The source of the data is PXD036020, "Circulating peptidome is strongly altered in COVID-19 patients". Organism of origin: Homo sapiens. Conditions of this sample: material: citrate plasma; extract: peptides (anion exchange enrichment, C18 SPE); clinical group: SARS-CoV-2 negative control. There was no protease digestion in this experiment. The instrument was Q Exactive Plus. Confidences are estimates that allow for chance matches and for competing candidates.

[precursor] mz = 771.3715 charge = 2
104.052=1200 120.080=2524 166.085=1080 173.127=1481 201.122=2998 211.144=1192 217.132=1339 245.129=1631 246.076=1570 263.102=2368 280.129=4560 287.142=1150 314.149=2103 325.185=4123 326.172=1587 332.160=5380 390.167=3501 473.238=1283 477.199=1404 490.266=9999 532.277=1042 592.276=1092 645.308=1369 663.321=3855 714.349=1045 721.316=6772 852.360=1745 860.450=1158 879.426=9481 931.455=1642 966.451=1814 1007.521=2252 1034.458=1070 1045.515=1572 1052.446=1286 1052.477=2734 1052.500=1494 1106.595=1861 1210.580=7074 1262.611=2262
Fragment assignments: 104.052 -> M immonium, 120.080 -> F immonium, 166.085 -> y(1), 173.127 -> a(2), 201.122 -> b(2), 211.144 -> internal PL, 217.132 -> internal PF-CO, 245.129 -> internal PF, 263.102 -> y(2)-NH3, 280.129 -> y(2), 314.149 -> b(3)-H2O, 325.185 -> internal PLN, 332.160 -> b(3), 390.167 -> internal PYE, 473.238 -> y(4)-NH3, 477.199 -> internal SPYE, 490.266 -> y(4), 592.276 -> internal PFSPY, 645.308 -> b(6)-H2O, 663.321 -> b(6), 714.349 -> internal PYEPLN, 721.316 -> internal PFSPYE, 879.426 -> y(7), 966.451 -> y(8), 1034.458 -> b(9)-H2O, 1052.477 -> b(9), 1210.580 -> y(10), 1262.611 -> b(11)
Leading candidate: SLMPFSPYEPLNF
Est. probability: 99%
Next best: -
Chemical formula: C74H104N14O20S; Calculated mass: 1540.7272 Da; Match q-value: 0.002; Protein: Clusterin (CLU, P10909); Position in protein: 228-240; Organism: Homo sapiens